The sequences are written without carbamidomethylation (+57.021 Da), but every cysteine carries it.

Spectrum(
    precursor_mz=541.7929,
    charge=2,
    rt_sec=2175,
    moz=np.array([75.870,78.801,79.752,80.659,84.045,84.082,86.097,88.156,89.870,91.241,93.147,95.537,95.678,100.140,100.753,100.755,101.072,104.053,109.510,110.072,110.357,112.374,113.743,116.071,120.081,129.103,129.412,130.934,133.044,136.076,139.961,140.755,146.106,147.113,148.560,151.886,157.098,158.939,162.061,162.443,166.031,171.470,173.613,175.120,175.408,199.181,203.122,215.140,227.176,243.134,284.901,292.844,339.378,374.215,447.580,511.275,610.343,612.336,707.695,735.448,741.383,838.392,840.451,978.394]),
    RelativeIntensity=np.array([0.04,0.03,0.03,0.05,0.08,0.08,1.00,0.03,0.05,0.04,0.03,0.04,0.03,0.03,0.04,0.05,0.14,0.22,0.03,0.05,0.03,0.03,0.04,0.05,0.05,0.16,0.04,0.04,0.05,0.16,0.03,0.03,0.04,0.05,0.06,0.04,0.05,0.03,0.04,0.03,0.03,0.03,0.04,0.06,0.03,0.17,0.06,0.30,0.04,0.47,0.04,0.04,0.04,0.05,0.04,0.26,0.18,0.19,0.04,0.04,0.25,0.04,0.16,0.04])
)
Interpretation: LEVMVHQAR
Match probability: 99%
Not ruled out: -
Modifications: none | Elemental formula: C46H79N15O13S | Monoisotopic mass: 1081.5702 Da | Precursor error: +0.9 ppm | Intensity explained: 56% | Cleavages seen: 6 of 8 | Order not shown by the fragments: L1-E2, Q7-A8
Peaks accounted for:
| m/z | ion |
|---|---|
| 84.045 | imm. E-H2O |
| 86.097 | imm. L/I |
| 101.072 | imm. Q |
| 104.053 | imm. M |
| 110.072 | imm. H |
| 175.120 | y1 |
| 215.140 | a2 |
| 243.134 | b2 |
| 374.215 | y3 |
| 511.275 | y4 |
| 610.343 | y5 |
| 741.383 | y6 |
| 840.451 | y7 |

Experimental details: Protease for the digest: trypsin. Tandem mass spectra were obtained on Q Exactive.